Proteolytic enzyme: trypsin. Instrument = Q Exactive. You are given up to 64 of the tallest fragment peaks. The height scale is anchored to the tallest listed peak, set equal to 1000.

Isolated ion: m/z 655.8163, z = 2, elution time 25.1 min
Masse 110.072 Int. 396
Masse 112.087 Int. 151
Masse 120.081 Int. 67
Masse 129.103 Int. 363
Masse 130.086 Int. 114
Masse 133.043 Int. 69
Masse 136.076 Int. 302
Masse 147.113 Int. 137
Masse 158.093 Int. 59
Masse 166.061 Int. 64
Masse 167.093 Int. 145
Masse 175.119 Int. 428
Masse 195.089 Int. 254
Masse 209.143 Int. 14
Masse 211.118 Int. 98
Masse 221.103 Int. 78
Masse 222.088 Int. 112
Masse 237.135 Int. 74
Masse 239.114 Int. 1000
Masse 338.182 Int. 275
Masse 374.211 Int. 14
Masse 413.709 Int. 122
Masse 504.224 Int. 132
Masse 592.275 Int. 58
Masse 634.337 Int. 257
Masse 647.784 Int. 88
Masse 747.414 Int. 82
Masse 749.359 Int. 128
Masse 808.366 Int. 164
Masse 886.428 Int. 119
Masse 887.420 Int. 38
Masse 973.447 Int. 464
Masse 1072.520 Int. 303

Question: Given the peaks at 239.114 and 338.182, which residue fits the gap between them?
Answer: Spacing 99.068 -> valine (V), residue mass 99.068.

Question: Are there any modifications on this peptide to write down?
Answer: No, nothing to report.

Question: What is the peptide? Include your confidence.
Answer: THVSHDIQMSR
Conf.: 99%

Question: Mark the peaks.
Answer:
* 110.072 = imm H
* 112.087 = imm R-NH3
* 158.093 = y1-NH3
* 175.119 = y1
* 211.118 = a2
* 221.103 = b2-H2O
* 237.135 = internal HV
* 239.114 = b2
* 338.182 = b3
* 504.224 = y4-NH3
* 634.337 = y5
* 749.359 = y6
* 886.428 = y7
* 973.447 = y8
* 1072.520 = y9

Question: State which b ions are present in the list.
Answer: b2 and b3.

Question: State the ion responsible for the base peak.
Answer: Identity of m/z 239.114: b2 - the first 2 residues (TH), charge 1+.